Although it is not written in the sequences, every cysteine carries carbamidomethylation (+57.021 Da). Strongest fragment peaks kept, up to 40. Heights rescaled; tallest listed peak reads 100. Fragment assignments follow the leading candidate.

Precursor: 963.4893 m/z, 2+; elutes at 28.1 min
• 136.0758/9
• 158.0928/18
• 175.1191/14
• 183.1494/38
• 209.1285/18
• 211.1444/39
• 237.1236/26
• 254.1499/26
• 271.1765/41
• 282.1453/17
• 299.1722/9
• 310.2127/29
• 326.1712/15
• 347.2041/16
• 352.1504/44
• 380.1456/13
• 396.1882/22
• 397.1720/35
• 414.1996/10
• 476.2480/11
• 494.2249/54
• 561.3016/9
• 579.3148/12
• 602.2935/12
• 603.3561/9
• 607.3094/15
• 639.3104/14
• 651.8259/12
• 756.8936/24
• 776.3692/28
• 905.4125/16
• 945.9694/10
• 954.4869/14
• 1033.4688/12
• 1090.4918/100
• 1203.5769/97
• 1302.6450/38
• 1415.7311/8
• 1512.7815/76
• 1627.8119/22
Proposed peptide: unidentified
Precursor neutral mass: 1924.964 Da

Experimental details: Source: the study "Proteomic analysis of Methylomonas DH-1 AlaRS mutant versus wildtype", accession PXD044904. Species sampled: Methylomonas sp. enzyme=trypsin. Tandem mass spectra were obtained on Q Exactive Plus by means of HCD fragmentation.